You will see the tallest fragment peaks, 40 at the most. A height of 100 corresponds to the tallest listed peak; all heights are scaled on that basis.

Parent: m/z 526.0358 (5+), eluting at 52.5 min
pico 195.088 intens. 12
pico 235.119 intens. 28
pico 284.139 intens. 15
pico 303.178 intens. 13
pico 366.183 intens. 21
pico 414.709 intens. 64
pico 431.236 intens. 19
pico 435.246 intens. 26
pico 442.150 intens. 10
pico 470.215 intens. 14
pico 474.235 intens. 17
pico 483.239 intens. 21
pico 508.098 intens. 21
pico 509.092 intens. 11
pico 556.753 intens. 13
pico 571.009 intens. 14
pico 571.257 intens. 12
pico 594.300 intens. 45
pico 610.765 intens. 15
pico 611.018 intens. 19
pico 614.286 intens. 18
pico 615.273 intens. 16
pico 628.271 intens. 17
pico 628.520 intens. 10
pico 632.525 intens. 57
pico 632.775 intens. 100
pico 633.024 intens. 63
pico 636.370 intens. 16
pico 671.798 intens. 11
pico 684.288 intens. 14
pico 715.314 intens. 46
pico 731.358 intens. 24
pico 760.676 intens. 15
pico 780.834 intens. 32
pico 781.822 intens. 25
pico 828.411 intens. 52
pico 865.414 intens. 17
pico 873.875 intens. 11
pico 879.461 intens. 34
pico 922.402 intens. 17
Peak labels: {"303.178": "y3 +AGR", "431.236": "y4 +Q", "594.300": "y5 +Y", "731.358": "y6 +H", "366.183": "y6^2", "828.411": "y7 +P", "414.709": "y7^2", "483.239": "y8^2 +H", "614.286": "y10^2 +FD", "671.798": "y11^2 +D", "715.314": "y12^2 +S", "780.834": "y13^2 +M", "873.875": "y14^2 +W", "922.402": "y15^2 +P", "615.273": "y15^3", "760.676": "y20^3", "195.088": "internal GH", "235.119": "internal HP", "284.139": "internal PW", "442.150": "internal SC(+57.02)GH"}
Peptide call: VSC(+57.02)GHGGKPWMSDFDHPHYQAGR
P(correct): 99%
Close rivals: none
Modifications: carbamidomethylation on C3
Chemical formula: C114H160N36O33S2
Theoretical neutral mass: 2625.1390 Da
Error: +1.4 ppm
Backbone bonds with an ion: 13 of 22
Protein: Peptidase M20 dimerisation domain-containing protein (NEMVEDRAFT_v1g183701, A7RZC0)
Observed mass: 2625.143 Da
Order not shown by the fragments: V1-C3, G4-K8, F14-D15, A21-R23

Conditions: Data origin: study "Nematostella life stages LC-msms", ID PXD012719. Derived from Nematostella vectensis. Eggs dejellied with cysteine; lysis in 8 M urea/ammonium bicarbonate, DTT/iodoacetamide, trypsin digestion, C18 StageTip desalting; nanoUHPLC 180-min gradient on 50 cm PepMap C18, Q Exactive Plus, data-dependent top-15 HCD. Protease used: trypsin. The data were collected using HCD fragmentation.